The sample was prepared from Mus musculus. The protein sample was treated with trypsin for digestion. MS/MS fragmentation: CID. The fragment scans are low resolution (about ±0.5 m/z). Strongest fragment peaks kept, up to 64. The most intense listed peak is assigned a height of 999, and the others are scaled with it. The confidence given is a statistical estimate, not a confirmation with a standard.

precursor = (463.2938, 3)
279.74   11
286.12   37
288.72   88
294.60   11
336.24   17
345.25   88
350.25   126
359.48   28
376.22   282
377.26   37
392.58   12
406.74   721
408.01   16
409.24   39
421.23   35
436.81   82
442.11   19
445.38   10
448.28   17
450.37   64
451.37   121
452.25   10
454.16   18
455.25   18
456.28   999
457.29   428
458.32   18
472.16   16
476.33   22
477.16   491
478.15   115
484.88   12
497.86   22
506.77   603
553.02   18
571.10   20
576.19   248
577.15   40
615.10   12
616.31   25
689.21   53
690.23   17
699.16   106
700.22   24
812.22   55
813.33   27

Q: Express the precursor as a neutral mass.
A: 1386.860 Da, obtained as 3 × (m/z − 1.00728).

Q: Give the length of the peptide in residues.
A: A total of 9 residues.

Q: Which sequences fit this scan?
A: (+229.16)-GGQVQIVTK(+229.16) [99%]

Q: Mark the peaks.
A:
mz,ion
456.28,b7 2+
406.74,b6 2+
506.77,b8 2+
477.16,y2
376.22,y1
576.19,y3
350.25,b5 2+
478.15,y2 iso1
699.16,b5
288.72,y3 2+
345.25,y4 2+
812.22,b6
689.21,y4
577.15,y3 iso1
409.24,y5 2+
377.26,y1 iso1
286.12,b4 2+
813.33,b6 iso1
700.22,b5 iso1
690.23,y4 iso1

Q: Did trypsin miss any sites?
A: No missed cleavages.

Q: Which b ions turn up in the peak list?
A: b4, b5, b6, b7 and b8.

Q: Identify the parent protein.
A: Microtubule-associated protein 2 (Map2, P20357), residues 1690 to 1698.

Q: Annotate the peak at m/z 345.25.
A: m/z 345.25 is due to y4 2+, that is, the last 4 residues (IVTK), charge 2+.